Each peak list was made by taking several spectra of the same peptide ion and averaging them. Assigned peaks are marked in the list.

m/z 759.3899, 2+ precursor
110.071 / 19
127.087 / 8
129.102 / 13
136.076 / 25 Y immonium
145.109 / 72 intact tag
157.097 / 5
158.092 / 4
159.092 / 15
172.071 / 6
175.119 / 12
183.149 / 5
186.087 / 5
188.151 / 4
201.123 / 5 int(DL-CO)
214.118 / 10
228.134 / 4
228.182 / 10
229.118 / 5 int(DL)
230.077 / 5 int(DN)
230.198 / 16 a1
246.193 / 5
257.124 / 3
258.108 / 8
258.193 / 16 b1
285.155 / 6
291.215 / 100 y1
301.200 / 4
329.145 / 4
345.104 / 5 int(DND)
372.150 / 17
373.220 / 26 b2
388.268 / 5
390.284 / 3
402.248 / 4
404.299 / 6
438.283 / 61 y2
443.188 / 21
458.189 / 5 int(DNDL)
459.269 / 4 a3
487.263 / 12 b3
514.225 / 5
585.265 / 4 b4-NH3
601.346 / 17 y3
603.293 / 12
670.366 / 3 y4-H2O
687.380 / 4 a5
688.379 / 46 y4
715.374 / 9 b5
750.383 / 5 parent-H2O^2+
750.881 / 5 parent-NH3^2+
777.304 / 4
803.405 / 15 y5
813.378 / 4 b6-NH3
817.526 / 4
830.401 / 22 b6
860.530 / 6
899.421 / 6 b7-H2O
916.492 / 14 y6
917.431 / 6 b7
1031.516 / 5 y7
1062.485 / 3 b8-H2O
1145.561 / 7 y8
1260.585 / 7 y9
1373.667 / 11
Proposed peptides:
  (itraq4)-LDNDLDSYFK(itraq4)	0.99
Modified residues: an iTRAQ 4-plex tag on the N-terminus and an iTRAQ 4-plex tag on K10
Molecular formula: C63[13C]6H104N14[15N]2O22
Calculated mass: 1516.7653 Da
Stretches of unproven order: none

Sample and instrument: The sample was sourced from Plasmodium falciparum. Peptides were fragmented with HCD.